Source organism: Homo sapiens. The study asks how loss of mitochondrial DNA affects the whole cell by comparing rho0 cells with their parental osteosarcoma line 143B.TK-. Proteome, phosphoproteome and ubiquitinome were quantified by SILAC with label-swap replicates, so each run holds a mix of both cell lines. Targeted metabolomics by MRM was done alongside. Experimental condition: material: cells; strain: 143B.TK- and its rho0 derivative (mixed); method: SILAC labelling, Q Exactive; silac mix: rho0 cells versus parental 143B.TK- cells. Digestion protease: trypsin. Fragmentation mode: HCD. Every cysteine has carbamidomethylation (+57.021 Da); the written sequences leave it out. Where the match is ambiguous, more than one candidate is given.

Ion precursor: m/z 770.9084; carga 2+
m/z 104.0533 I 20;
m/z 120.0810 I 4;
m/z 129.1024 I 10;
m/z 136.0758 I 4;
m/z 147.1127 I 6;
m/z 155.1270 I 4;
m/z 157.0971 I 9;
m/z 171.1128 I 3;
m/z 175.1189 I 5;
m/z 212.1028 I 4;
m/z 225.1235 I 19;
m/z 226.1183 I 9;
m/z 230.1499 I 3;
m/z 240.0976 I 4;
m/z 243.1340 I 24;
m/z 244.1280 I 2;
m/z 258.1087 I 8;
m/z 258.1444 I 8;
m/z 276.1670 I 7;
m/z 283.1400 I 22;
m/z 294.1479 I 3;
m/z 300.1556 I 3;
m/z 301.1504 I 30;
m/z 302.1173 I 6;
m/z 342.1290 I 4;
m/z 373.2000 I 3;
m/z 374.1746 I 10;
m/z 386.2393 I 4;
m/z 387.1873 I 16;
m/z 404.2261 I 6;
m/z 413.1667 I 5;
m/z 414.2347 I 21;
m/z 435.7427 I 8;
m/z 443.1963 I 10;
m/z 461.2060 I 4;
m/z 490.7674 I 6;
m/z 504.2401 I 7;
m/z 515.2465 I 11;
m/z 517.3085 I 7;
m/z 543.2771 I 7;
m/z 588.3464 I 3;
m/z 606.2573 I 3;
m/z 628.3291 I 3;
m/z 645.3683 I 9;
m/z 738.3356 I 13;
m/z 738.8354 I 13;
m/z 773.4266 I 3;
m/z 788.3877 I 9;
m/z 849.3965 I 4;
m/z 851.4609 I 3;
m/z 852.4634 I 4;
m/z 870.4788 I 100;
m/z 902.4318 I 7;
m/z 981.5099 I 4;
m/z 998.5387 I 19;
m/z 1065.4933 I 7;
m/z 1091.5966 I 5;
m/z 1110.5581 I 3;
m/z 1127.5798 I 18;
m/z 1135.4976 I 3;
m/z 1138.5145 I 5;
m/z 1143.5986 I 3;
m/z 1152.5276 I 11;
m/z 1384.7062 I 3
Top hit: [+43.0058]-LSGLEQPQGALQTR
Probability: 99%
Mods: carbamylation on the N-terminus | Chemical formula: C64H109N21O23 | Calculated monoisotopic mass: 1539.8005 Da | Precursor error: +1.1 ppm | Explained intensity: 67% | Protein: WD repeat-containing protein 74 (WDR74, Q6RFH5)
Fragment annotation: 129.10 is a1 | 157.10 is b1 | 171.11 is int(GL) | 175.12 is y1 | 225.12 is int(LE-H2O) | 226.12 is b2-H2O | 240.10 is int(EQ-H2O) | 243.13 is int(LE) | 244.13 is b2 | 258.11 is int(EQ) | 258.14 is int(SGL) | 276.17 is y2 | 283.14 is b3-H2O | 300.16 is int(GLE) | 301.15 is b3 | 386.24 is a4 | 387.19 is int(SGLE) | 404.23 is y3 | 414.23 is b4 | 435.74 is y8 2+ | 490.77 is y9-H2O 2+ | 517.31 is y4 | 543.28 is b5 | 588.35 is y5 | 645.37 is y6 | 773.43 is y7 | 852.46 is y8-H2O | 870.48 is y8 | 981.51 is y9-NH3 | 998.54 is y9 | 1110.56 is y10-NH3 | 1127.58 is y10 | 1384.71 is y13